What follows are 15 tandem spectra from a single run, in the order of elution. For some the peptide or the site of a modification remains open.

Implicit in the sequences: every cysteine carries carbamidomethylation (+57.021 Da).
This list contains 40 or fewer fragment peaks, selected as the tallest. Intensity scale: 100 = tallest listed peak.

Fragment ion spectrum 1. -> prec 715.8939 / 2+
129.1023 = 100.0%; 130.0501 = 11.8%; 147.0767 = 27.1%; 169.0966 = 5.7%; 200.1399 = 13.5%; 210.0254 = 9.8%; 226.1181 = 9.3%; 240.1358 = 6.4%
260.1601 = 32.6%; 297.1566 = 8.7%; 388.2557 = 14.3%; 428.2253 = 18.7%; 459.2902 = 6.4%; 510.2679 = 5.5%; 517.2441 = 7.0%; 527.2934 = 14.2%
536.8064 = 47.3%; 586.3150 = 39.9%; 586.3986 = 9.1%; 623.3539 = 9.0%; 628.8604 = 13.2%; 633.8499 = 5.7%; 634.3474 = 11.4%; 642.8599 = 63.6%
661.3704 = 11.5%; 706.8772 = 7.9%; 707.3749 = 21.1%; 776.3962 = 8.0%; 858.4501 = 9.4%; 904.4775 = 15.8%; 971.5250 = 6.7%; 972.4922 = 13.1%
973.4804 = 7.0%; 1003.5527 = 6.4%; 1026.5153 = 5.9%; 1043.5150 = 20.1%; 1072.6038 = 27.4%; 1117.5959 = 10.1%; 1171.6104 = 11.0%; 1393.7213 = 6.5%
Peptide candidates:
* ANKNVKDAMAKIQ (confidence 99%)
Taxon: Homo sapiens
Interpreted peaks: 130.0501 [y1-NH3], 147.0767 [y1], 200.1399 [int. AK], 260.1601 [y2], 297.1566 [b3-NH3], 388.2557 [y3], 428.2253 [b4], 459.2902 [y4], 510.2679 [b5-NH3], 527.2934 [b5], 586.3150 [b11^2], 623.3539 [y11^2], 633.8499 [b12-H2O^2], 634.3474 [b12-NH3^2], 642.8599 [b12^2], 661.3704 [y6], 706.8772 [precursor-H2O^2], 707.3749 [precursor-NH3^2], 776.3962 [y7], 904.4775 [y8], 972.4922 [b9], 1003.5527 [y9], 1026.5153 [b10-NH3], 1043.5150 [b10], 1117.5959 [y10], 1171.6104 [b11]

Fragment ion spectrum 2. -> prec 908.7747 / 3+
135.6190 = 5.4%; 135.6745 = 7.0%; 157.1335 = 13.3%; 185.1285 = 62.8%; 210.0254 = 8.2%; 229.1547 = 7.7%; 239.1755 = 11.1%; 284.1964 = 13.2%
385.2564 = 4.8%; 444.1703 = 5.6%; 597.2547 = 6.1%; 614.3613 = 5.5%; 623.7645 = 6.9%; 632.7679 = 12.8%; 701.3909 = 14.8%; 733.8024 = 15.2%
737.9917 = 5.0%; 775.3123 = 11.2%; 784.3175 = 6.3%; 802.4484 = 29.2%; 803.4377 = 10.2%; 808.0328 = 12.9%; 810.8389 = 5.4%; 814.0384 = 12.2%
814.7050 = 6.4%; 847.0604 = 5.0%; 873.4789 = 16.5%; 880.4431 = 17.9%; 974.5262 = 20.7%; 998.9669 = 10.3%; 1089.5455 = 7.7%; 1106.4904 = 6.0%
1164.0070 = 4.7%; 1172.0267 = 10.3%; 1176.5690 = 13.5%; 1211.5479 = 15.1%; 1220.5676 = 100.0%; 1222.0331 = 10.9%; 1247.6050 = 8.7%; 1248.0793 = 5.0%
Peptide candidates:
* LAVPGSSDSRSSSSSAASDTATSTQRPL isolated at M+1 (confidence 99%)
Taxon: Homo sapiens
Interpreted peaks: 157.1335 [a2], 185.1285 [b2], 229.1547 [y2], 284.1964 [b3], 385.2564 [y3], 444.1703 [int. PGSSD], 614.3613 [y5], 701.3909 [y6], 802.4484 [y7], 814.0384 [y25^3], 847.0604 [y26^3], 873.4789 [y8], 974.5262 [y9], 998.9669 [y20^2], 1089.5455 [y10], 1172.0267 [y24^2], 1176.5690 [y11], 1211.5479 [y25-H2O^2], 1220.5676 [y25^2], 1247.6050 [y12], 1248.0793 [b26^2]

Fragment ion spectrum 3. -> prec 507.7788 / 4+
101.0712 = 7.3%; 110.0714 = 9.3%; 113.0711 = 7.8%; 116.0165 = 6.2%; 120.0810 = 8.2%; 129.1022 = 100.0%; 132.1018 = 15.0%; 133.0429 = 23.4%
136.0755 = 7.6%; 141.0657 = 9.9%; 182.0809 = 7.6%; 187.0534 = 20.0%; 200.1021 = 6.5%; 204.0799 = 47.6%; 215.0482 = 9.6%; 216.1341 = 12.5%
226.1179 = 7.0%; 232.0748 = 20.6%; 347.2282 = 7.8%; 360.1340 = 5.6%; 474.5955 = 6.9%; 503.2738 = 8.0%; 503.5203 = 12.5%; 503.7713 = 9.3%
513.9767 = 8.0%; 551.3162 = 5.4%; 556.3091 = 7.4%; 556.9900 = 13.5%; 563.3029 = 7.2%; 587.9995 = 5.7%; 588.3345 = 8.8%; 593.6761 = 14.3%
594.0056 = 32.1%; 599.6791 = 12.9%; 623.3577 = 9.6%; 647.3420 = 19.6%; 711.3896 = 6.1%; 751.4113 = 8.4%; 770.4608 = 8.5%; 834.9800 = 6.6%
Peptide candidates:
* CAQEGVIRVKPQVSESKL (confidence 90%)
Taxon: Homo sapiens
Interpreted peaks: 101.0712 [imm Q], 132.1018 [y1], 133.0429 [a1], 204.0799 [a2], 232.0748 [b2], 347.2282 [y3], 360.1340 [b3], 503.2738 [precursor-H2O^4], 503.5203 [precursor-NH3^4], 503.7713 [precursor-NH3^4 isotope], 513.9767 [y14^3], 556.9900 [y15^3], 563.3029 [y5], 599.6791 [y16^3], 623.3577 [y17^3], 770.4608 [y14^2], 834.9800 [y15^2]

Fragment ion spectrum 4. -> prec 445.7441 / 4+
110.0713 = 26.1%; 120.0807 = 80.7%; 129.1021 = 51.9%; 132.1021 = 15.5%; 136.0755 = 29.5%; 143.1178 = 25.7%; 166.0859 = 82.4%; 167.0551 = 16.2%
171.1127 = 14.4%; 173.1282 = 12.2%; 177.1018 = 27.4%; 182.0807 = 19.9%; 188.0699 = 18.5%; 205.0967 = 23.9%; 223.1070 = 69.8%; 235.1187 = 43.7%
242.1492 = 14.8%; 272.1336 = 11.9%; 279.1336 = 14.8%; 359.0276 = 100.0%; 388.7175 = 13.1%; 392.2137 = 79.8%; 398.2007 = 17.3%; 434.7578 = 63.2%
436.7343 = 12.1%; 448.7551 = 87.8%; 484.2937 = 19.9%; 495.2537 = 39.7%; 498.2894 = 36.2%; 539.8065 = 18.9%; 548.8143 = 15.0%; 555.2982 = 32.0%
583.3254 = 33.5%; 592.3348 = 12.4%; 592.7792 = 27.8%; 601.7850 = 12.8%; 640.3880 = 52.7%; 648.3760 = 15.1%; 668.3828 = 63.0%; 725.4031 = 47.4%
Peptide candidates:
* RDNRIQLVTSTPHEL isolated at M+1 (confidence 99%)
Taxon: Homo sapiens
Interpreted peaks: 110.0713 [imm H], 132.1021 [y1], 272.1336 [b2], 392.2137 [b6^2], 398.2007 [y3], 448.7551 [b7^2], 495.2537 [y4], 498.2894 [b8^2], 539.8065 [b9-H2O^2], 548.8143 [b9^2], 583.3254 [b10-H2O^2], 592.3348 [b10^2]

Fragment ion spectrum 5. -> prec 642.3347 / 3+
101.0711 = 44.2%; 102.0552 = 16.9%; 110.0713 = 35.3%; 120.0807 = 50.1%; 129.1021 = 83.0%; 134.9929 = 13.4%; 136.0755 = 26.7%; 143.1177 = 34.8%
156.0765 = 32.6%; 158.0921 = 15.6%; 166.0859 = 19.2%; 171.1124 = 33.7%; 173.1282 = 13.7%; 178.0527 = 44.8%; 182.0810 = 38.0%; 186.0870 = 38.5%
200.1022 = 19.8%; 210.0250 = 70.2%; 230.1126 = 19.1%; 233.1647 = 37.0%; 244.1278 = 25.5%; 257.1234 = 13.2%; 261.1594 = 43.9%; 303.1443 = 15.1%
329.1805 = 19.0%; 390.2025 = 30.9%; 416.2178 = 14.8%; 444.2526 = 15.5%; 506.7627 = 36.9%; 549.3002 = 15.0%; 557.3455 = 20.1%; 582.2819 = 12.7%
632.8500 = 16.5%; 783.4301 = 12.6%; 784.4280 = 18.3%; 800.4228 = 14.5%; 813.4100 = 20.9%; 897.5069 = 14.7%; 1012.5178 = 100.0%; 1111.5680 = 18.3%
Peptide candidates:
* VAQGEVTQVPDAQAVKHF isolated at M+1 (confidence 90%)
Taxon: Homo sapiens
Interpreted peaks: 101.0711 [imm Q], 102.0552 [imm E], 110.0713 [imm H], 120.0807 [imm F], 143.1177 [a2], 166.0859 [y1], 171.1124 [b2], 257.1234 [int. AQG], 303.1443 [y2], 329.1805 [int. VTQ], 506.7627 [y9^2], 813.4100 [b8], 1012.5178 [y9]

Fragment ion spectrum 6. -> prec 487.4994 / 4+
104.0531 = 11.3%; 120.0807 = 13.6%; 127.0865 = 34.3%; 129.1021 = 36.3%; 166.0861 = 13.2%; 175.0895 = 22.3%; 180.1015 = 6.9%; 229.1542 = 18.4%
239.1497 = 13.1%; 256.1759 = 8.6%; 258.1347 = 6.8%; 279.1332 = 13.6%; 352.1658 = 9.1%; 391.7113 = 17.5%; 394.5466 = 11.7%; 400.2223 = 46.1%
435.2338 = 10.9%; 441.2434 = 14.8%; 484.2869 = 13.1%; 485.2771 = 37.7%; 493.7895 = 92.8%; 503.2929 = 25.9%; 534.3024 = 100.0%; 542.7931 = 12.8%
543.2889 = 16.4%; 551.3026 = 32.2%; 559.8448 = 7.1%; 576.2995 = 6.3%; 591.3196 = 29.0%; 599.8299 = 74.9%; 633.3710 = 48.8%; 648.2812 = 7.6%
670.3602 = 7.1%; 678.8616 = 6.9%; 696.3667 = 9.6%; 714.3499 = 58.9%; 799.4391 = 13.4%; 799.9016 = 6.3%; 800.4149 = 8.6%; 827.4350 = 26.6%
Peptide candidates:
* AMKEMGTPDVRIDTRLN (confidence 90%)
Taxon: Homo sapiens
Interpreted peaks: 104.0531 [imm M], 175.0895 [a2], 256.1759 [int. VR], 400.2223 [y10^3], 484.2869 [int. DVRI], 485.2771 [y4-H2O], 493.7895 [y8^2], 503.2929 [y4], 542.7931 [y9-NH3^2], 551.3026 [y9^2], 591.3196 [y10-NH3^2], 599.8299 [y10^2], 648.2812 [b6], 678.8616 [y12^2], 696.3667 [int. PDVRID], 799.9016 [y14-H2O^2]

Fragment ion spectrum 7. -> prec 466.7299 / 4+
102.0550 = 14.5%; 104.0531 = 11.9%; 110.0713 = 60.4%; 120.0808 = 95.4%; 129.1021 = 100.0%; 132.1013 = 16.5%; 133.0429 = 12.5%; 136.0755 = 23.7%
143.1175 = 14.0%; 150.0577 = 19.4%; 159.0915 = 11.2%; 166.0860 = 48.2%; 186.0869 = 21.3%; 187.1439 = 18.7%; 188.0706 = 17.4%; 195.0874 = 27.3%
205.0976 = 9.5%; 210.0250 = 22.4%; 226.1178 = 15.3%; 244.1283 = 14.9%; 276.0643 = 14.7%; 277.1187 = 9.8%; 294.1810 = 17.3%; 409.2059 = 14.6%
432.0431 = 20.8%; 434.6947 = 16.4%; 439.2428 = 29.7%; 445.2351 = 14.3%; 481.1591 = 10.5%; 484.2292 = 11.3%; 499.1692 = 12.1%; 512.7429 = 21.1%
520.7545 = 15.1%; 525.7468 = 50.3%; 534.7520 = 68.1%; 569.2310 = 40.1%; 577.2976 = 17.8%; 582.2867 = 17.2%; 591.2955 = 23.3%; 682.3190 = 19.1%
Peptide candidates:
* HGCGSVNRVTILCDKF isolated at M+1 (confidence 99%)
Interpreted peaks: 110.0713 [imm H], 120.0808 [imm F], 133.0429 [imm C(cam)], 166.0860 [y1], 195.0874 [b2], 244.1283 [int. DK], 276.0643 [int. CD], 294.1810 [y2], 409.2059 [y3], 434.6947 [b8^2], 481.1591 [b5-H2O], 484.2292 [b9^2], 499.1692 [b5], 525.7468 [b10-H2O^2], 534.7520 [b10^2], 569.2310 [y4], 582.2867 [b11-H2O^2], 591.2955 [b11^2], 682.3190 [y5]

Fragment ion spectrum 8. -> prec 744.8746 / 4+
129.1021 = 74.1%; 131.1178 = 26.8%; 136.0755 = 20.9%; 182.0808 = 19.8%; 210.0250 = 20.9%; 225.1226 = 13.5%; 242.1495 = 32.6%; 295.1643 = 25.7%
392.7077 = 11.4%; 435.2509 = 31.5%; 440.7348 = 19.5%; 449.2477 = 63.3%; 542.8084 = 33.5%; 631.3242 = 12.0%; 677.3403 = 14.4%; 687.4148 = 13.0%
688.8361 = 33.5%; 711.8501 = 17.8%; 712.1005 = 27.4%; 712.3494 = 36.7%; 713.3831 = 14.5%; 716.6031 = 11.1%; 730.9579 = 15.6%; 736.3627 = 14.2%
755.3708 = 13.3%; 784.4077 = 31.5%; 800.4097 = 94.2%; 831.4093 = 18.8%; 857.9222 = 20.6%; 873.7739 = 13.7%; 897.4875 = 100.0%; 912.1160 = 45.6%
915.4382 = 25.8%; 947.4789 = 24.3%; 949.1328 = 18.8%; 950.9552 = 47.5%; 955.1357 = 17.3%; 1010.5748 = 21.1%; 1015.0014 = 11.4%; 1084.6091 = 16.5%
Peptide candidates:
* IQDKLDAYKADDPTMGEGPDKARSQLL isolated at M+1 (confidence 90%)
Taxon: Homo sapiens
Interpreted peaks: 136.0755 [imm Y], 225.1226 [b2-NH3], 242.1495 [b2], 542.8084 [y10^2], 631.3242 [b11^2], 687.4148 [y6], 688.8361 [b12^2], 713.3831 [b6], 800.4097 [y15^2], 857.9222 [y16^2], 873.7739 [y24^3], 912.1160 [y25^3], 915.4382 [y17^2], 947.4789 [b8], 950.9552 [y18^2], 1015.0014 [y19^2], 1084.6091 [y10]

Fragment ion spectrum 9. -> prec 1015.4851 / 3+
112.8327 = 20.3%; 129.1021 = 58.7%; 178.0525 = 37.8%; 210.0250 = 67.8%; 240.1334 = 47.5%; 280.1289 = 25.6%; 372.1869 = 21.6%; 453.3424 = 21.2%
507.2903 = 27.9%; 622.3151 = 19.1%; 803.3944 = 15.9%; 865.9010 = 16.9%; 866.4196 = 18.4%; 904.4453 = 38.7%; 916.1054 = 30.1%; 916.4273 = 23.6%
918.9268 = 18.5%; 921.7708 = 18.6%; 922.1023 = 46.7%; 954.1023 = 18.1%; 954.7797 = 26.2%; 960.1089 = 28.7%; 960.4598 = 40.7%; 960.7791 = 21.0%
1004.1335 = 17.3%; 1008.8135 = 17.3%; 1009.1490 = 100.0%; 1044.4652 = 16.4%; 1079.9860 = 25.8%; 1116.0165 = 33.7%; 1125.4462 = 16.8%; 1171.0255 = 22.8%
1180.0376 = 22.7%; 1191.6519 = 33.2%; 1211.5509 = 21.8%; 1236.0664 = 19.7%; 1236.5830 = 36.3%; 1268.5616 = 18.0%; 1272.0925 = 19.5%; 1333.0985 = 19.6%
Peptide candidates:
* EKNEAIQAAHDAVAQEGQCRVDDKVNF isolated at M+2 (confidence 80%)
* EKNEAIQ[+0.9840]AAHDAVAQEGQCRVDDKVNF isolated at M+1 (confidence 5%)
Taxon: Homo sapiens
Interpreted peaks (top candidate): 240.1334 [b2-H2O], 280.1289 [y2], 372.1869 [b3], 507.2903 [y4], 622.3151 [y5], 866.4196 [b8-H2O], 1008.8135 [precursor-H2O^3], 1009.1490 [precursor-NH3^3], 1044.4652 [y18^2], 1079.9860 [y19^2], 1171.0255 [y21-NH3^2], 1236.0664 [y22^2], 1268.5616 [b23^2]

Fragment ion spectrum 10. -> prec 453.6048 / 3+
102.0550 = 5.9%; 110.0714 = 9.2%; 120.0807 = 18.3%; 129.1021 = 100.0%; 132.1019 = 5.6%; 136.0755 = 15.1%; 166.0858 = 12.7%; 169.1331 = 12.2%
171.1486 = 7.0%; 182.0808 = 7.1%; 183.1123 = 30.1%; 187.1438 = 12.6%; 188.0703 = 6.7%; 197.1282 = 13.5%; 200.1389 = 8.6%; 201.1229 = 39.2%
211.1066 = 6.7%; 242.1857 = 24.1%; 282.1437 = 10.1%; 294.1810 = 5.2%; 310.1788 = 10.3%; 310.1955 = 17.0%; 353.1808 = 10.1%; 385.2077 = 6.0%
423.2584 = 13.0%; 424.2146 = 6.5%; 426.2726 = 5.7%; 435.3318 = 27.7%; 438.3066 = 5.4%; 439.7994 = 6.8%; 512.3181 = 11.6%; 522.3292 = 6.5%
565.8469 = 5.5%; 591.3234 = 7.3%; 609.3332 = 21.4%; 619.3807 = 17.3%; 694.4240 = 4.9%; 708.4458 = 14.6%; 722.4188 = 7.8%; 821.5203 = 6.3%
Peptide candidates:
* EVAAAKGLPVLKY (confidence 99%)
Taxon: Homo sapiens
Interpreted peaks: 102.0550 [a1], 136.0755 [imm Y], 182.0808 [y1], 201.1229 [a2], 211.1066 [b2-H2O], 282.1437 [b3-H2O], 310.1788 [y2], 310.1955 [y5^2], 353.1808 [b4-H2O], 423.2584 [y3], 424.2146 [b5-H2O], 438.3066 [int. PVLK], 522.3292 [y4], 565.8469 [y11^2], 609.3332 [b7-H2O], 619.3807 [y5], 722.4188 [b8-H2O]

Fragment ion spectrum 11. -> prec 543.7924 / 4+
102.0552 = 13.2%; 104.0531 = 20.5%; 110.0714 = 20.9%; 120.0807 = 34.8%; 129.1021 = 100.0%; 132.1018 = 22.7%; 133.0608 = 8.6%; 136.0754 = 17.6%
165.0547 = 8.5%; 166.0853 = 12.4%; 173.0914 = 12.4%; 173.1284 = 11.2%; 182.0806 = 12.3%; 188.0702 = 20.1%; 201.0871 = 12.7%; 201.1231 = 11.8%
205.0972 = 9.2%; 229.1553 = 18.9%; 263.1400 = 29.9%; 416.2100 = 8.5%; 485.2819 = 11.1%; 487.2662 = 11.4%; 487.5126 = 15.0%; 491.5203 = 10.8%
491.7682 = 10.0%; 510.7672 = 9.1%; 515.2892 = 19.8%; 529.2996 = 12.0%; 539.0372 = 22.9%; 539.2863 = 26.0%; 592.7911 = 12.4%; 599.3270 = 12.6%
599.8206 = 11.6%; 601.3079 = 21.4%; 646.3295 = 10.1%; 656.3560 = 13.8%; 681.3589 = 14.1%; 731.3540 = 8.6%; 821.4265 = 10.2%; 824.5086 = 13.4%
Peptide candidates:
* KAESLSDKLNDLEKKHAML isolated at M+2 (confidence 99%)
Taxon: Homo sapiens
Interpreted peaks: 102.0552 [imm E], 104.0531 [imm M], 110.0714 [imm H], 132.1018 [y1], 263.1400 [y2], 416.2100 [b4], 485.2819 [y8^2], 529.2996 [b5], 539.0372 [precursor-NH3^4], 539.2863 [precursor-NH3^4 isotope], 592.7911 [b11-NH3^2], 599.3270 [y5], 599.8206 [y10^2], 601.3079 [b11^2], 656.3560 [y11^2], 681.3589 [y18^3], 731.3540 [b7], 821.4265 [y14^2]

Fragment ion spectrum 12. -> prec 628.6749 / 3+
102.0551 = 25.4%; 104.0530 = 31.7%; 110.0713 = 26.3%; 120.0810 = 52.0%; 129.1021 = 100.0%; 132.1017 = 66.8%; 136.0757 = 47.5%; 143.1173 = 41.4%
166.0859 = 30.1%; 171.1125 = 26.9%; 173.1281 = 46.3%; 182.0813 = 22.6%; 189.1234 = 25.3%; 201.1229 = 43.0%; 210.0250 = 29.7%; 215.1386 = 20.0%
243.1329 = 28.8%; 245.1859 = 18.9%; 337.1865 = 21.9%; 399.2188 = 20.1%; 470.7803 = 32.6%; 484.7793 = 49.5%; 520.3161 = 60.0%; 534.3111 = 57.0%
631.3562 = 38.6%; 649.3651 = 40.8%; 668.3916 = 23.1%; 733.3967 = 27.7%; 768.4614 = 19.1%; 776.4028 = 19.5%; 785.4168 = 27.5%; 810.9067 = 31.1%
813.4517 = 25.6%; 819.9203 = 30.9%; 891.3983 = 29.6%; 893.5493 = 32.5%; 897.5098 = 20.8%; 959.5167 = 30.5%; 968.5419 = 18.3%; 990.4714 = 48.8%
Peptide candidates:
* SKSEDLSSGVPKPPAASIL isolated at M+1 (confidence 90%)
Taxon: Homo sapiens
Interpreted peaks: 102.0551 [imm E], 132.1017 [y1], 245.1859 [y2], 337.1865 [int. PPAA], 668.3916 [y7], 776.4028 [b16^2], 810.9067 [b17-H2O^2], 819.9203 [b17^2], 891.3983 [b9], 893.5493 [y9], 990.4714 [b10]

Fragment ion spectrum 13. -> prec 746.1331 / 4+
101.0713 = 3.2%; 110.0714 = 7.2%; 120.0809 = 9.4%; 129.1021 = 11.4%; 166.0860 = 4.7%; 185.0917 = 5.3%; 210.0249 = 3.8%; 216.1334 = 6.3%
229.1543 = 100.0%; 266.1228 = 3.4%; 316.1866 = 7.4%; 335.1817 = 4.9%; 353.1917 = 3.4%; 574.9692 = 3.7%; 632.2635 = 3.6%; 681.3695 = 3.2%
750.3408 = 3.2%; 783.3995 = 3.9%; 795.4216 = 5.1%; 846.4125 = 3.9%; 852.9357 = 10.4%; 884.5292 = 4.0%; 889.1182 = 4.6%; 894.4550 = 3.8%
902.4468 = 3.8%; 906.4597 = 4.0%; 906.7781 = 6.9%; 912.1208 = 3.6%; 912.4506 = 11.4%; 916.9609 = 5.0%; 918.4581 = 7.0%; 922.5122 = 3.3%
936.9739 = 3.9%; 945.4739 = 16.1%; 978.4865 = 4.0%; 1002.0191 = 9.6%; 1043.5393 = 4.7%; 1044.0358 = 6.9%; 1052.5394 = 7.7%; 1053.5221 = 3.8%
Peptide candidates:
* SKHQTVQLPREGLDDQGLTKDFGNSPL isolated at M+1 (confidence 90%)
Taxon: Homo sapiens
Interpreted peaks: 101.0713 [imm Q], 110.0714 [imm H], 120.0809 [imm F], 185.0917 [int. SP], 216.1334 [b2], 229.1543 [y2], 266.1228 [int. HQ], 316.1866 [y3], 335.1817 [b3-H2O], 353.1917 [b3], 681.3695 [b6], 795.4216 [b14^2], 852.9357 [b15^2], 889.1182 [b24^3], 916.9609 [b16^2], 922.5122 [b8], 945.4739 [b17^2], 978.4865 [y9], 1002.0191 [b18^2], 1043.5393 [b19-H2O^2], 1044.0358 [b19-NH3^2], 1052.5394 [b19^2]

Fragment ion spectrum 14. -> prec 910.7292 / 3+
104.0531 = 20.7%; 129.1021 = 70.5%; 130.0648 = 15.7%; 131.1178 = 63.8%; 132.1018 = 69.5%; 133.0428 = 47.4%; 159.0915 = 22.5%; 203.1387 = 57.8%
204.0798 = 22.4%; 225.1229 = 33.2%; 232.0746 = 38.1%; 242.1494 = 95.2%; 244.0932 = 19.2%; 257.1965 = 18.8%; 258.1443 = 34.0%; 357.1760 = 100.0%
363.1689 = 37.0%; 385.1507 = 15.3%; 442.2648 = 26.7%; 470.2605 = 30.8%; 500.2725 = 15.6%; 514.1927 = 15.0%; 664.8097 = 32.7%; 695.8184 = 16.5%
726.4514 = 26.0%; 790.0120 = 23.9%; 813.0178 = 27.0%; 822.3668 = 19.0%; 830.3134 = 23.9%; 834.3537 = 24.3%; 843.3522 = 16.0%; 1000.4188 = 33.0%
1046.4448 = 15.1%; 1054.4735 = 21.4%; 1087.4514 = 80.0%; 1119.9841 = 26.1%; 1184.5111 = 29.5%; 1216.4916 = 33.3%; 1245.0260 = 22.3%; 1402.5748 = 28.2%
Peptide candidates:
* LQDIKKPDCDDWESGLNAMECAL plus a sodium ion in place of a proton (+21.982 Da), site not determined (confidence 90%)
Taxon: Homo sapiens
Interpreted peaks: 104.0531 [imm M], 132.1018 [y1], 133.0428 [imm C(cam)], 159.0915 [imm W], 203.1387 [y2], 204.0798 [int. CA-CO], 225.1229 [b2-NH3], 232.0746 [int. CA], 242.1494 [b2], 244.0932 [int. QD], 257.1965 [int. KK], 258.1443 [int. SGL], 357.1760 [b3], 363.1689 [y3], 442.2648 [a4], 470.2605 [b4], 514.1927 [y4], 664.8097 [b11^2], 726.4514 [b6], 822.3668 [b13^2], 830.3134 [y7], 1000.4188 [y9], 1087.4514 [y10], 1184.5111 [b20^2], 1216.4916 [y11], 1245.0260 [y21^2], 1402.5748 [y12]

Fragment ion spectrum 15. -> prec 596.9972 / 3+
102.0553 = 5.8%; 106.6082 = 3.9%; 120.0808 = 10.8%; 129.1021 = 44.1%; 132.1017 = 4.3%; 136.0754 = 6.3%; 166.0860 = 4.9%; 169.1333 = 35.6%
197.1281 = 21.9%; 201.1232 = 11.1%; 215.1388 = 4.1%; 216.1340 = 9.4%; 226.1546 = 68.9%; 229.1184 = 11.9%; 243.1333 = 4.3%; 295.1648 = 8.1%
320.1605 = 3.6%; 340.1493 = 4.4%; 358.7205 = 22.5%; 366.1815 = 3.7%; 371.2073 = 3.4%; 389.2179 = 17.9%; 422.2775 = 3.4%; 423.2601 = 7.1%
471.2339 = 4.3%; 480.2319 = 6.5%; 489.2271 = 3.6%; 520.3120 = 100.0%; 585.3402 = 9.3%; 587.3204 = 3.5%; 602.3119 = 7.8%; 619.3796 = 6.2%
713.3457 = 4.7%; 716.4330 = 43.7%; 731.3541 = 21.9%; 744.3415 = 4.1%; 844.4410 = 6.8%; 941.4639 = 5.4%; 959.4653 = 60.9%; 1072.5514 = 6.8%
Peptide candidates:
* SKEGSIEIDIPVPKYL isolated at M+1 (confidence 99%)
Taxon: Homo sapiens
Interpreted peaks: 102.0553 [imm E], 132.1017 [y1], 136.0754 [imm Y], 169.1333 [int. PV-CO], 197.1281 [int. PV], 201.1232 [int. SI], 215.1388 [int. IE-CO], 216.1340 [b2], 226.1546 [int. PK], 229.1184 [int. ID], 243.1333 [int. IE], 295.1648 [y2], 358.7205 [y6^2], 366.1815 [b7^2], 389.2179 [int. PKY], 422.2775 [int. PVPK], 423.2601 [y3], 471.2339 [b9-H2O^2], 480.2319 [b9^2], 489.2271 [b5], 520.3120 [y4], 585.3402 [int. PVPKY], 602.3119 [b6], 619.3796 [y5], 713.3457 [b7-H2O], 716.4330 [y6], 731.3541 [b7], 844.4410 [b8], 941.4639 [b9-H2O], 959.4653 [b9], 1072.5514 [b10]

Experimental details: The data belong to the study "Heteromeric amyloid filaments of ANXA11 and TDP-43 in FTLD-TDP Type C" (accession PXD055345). Origin (species): Homo sapiens. Experimental condition: material: prefrontal cortex, sarkosyl-insoluble filament extract; clinical group: FTLD-TDP type C; extract: sarkosyl-insoluble, chymotrypsin digest; fraction: 4. Protein digestion was performed with chymotrypsin. Acquired on Q Exactive Plus with HCD.